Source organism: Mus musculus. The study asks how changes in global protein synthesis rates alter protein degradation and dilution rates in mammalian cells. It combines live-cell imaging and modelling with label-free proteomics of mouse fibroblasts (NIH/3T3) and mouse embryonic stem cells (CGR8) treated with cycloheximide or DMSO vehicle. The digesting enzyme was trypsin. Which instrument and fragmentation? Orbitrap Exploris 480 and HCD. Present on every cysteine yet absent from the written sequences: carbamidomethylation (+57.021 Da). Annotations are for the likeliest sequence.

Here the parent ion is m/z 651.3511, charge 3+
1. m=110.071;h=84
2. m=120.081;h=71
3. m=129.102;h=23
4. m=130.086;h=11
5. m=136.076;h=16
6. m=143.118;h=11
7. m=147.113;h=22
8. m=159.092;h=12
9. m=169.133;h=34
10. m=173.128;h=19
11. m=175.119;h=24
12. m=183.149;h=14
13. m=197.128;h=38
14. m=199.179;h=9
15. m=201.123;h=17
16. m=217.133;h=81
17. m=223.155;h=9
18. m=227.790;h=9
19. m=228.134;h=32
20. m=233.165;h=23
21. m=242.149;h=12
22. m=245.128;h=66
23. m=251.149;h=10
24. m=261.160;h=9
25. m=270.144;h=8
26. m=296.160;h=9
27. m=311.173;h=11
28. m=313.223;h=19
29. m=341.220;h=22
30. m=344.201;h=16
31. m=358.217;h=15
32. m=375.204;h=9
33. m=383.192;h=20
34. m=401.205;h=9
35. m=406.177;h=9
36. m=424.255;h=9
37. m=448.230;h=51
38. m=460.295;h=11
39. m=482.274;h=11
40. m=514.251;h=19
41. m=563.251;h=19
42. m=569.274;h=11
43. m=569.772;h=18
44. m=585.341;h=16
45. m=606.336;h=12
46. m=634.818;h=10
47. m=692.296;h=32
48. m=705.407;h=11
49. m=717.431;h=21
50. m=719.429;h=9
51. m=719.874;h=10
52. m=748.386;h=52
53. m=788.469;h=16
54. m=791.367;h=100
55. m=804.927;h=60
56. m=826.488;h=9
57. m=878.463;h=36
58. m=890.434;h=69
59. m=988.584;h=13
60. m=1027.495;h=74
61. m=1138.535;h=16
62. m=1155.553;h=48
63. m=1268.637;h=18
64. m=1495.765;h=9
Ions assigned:
ion	m/z
y1 +R	175.119
y3 +SW	448.230
y4 +D	563.251
y5 +E	692.296
y6 +V	791.367
y7 +V	890.434
y8 +H	1027.495
y8++	514.251
y9 +Q	1155.553
y10 +I	1268.637
y10++	634.818
y12++ +GL	719.874
y13 +G	1495.765
y13++	748.386
y14++ +L	804.927
y15++ +F	878.463
b2 +VP	197.128
b3 +F	344.201
y9-NH3	1138.535
y9-H2O++	569.274
y9-NH3++	569.772
a2	169.133
int. PF-CO	217.133
int. LGG	228.134
int. FL-CO	233.165
int. IQ	242.149
int. PF	245.128
int. FL	261.160
int. LGGL	341.220
int. FLGG	375.204
int. PFLGGL	585.341
immonium H	110.071
immonium F	120.081
immonium W	159.092
Candidate peptides:
  VPFLGGLIQHVVEDSWR, very strong
Elemental formula: C91H138N24O24
Error: -0.1 ppm
Backbone bonds with an ion: 13 of 16
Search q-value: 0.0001
Protein: F-box only protein 38 (Fbxo38, Q8BMI0)
Residues: 272-288
Protein's organism: Mus musculus
Precursor neutral mass: 1951.031 Da